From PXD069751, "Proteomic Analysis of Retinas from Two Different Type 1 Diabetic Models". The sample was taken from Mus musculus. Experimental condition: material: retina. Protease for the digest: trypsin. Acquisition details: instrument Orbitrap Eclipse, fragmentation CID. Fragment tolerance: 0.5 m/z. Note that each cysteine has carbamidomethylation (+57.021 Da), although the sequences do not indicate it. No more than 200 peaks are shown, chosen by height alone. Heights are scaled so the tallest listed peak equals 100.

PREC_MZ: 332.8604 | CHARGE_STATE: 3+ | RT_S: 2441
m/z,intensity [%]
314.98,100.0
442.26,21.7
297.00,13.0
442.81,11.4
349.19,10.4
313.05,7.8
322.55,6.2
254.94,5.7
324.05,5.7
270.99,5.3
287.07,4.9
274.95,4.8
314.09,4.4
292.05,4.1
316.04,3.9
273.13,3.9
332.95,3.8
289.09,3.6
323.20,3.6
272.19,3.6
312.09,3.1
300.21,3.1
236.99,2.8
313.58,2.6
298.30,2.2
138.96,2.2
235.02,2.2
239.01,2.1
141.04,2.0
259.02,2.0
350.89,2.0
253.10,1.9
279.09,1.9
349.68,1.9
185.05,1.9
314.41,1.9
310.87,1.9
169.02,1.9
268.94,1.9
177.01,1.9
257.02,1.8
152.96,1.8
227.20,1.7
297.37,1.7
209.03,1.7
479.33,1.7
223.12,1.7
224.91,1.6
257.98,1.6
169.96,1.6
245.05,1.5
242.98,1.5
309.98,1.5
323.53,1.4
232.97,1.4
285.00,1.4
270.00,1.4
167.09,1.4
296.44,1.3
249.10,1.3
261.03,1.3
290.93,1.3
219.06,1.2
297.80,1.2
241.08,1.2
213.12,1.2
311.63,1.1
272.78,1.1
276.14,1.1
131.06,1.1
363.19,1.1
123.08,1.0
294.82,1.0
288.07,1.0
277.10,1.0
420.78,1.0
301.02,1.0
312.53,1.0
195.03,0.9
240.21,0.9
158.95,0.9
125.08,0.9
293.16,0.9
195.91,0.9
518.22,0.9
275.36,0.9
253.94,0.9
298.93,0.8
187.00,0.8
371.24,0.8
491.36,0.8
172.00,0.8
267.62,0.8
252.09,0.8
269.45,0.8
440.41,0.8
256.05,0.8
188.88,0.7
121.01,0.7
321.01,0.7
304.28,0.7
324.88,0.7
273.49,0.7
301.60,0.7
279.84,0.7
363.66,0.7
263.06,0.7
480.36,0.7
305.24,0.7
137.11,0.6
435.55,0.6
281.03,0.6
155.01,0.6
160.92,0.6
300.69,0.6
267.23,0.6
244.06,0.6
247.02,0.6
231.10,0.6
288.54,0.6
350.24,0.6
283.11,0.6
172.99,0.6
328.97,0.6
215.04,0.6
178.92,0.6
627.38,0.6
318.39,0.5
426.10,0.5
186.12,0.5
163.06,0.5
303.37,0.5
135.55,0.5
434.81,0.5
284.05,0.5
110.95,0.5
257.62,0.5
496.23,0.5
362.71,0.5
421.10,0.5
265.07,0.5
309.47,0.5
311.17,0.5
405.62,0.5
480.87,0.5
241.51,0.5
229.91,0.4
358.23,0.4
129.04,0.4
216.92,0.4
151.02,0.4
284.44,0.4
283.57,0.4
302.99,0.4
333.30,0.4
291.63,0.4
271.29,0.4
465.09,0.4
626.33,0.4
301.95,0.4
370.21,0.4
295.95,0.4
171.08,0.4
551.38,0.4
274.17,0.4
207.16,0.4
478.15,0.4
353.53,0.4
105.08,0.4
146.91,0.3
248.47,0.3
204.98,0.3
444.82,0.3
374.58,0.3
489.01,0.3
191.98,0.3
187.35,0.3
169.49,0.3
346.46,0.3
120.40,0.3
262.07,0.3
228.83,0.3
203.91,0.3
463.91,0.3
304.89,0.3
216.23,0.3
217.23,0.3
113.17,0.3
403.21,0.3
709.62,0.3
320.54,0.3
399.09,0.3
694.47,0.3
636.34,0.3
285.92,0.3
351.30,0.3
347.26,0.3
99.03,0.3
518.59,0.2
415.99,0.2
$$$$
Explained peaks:
349.19,y6(2+)
442.26,y7(2+) +W
300.21,b2 +IW
Sequences that fit:
- IWAFFGKK, 98%
PTMs: none | Precursor error: +0.1 ppm | Share of listed intensity explained: 9% | Cleavages seen: 2 of 7 | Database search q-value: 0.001 | Source protein: Recoverin (Rcvrn, P34057) | Position in protein: 155-162 | Taxon: Mus musculus | Measured neutral mass: 995.559 Da